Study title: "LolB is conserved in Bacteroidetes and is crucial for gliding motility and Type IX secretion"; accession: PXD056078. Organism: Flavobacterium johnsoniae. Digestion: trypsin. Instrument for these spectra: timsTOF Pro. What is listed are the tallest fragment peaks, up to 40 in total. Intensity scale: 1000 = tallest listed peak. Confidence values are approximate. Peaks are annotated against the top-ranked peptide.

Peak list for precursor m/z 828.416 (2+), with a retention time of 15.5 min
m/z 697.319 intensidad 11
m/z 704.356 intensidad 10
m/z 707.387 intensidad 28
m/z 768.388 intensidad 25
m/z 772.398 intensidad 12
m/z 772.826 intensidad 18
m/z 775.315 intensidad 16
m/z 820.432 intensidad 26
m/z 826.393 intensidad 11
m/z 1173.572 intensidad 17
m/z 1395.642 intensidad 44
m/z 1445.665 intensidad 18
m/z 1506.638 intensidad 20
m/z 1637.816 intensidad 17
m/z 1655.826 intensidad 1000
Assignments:
precursor	1655.826
b8-NH3	820.432
y13	1445.665
y10	1173.572
y6	704.356
Top candidate: LPGNTPEKDNTLDNK (60%); else another sequence or form (40%)
Neutral mass: 1654.817 Da